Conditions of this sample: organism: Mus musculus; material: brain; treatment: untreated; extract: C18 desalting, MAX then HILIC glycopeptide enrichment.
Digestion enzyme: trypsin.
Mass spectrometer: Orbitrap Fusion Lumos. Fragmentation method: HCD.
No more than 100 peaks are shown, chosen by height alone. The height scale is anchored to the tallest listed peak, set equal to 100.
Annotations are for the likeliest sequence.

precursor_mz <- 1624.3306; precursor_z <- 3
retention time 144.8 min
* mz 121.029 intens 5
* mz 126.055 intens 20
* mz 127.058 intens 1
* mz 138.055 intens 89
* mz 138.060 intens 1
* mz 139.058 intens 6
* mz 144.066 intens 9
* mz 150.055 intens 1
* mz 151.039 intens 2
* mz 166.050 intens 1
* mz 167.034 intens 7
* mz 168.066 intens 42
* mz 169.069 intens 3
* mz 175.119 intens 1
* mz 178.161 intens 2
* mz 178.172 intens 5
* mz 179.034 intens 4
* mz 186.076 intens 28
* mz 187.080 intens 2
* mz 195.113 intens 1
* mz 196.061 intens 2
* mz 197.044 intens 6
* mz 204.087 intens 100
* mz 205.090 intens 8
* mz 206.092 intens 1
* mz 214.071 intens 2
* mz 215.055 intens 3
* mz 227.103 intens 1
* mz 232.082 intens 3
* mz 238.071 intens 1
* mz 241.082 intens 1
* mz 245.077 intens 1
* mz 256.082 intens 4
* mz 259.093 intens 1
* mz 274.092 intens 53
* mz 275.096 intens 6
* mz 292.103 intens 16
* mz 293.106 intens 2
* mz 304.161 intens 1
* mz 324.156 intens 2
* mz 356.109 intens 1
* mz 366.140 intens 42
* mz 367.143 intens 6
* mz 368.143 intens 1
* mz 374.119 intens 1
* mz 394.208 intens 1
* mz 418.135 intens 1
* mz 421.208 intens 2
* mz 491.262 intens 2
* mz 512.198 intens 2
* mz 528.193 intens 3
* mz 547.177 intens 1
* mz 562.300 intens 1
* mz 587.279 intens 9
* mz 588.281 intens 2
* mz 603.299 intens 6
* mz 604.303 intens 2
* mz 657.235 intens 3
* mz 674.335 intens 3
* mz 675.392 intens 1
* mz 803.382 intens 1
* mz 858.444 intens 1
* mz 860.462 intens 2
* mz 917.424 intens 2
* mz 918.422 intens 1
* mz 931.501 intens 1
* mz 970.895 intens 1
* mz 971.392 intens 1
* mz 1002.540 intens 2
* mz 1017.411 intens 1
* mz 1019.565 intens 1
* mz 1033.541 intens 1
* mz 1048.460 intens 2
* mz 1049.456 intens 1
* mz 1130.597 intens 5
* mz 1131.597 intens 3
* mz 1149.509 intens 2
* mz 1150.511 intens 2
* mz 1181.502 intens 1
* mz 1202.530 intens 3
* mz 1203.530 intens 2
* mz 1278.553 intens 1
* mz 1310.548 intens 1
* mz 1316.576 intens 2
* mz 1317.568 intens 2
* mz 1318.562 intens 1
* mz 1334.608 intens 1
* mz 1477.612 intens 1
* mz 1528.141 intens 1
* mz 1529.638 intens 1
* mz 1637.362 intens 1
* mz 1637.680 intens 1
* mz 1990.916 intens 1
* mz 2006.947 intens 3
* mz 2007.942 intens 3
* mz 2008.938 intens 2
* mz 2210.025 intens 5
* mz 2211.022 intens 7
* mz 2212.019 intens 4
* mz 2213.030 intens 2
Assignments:
ion	m/z
HexNAc	204.087
HexNAc fragment	138.055
HexNAc-2H2O	168.066
HexHexNAc	366.140
HexNAc-H2O	186.076
HexNAc fragment	144.066
HexNAc isotope	205.090
Y1 isotope	2211.022
HexNAc fragment isotope	139.058
HexHexNAc isotope	367.143
y5	603.299
Y1	2210.025
Y1 2nd isotope	2212.019
Hex2HexNAc	528.193
Y0 isotope	2007.942
HexNAc-2H2O isotope	169.069
y6	674.335
Y0	2006.947
HexNAc-H2O isotope	187.080
Y0 2nd isotope	2008.938
HexHexNAcFuc	512.198
b12-NH3	1316.576
b12-NH3 isotope	1317.568
y8	917.424
y10	1149.509
Y1 3rd isotope	2213.030
y5 isotope	604.303
y9	1048.460
y10 isotope	1150.511
internal-EE-H2O	241.082
HexHexNAc 2nd isotope	368.143
internal-EE	259.093
y7	803.382
internal-PE	227.103
b8	858.444
y11	1278.553
y8 isotope	918.422
b12-NH3 2nd isotope	1318.562
y9 isotope	1049.456
HexNAc 2nd isotope	206.092
Candidate: AVISMLNETMNEAPEETK plus an N-glycan near 2864 Da; its composition is open, probable, 90%
Neutral mass: 4869.970 Da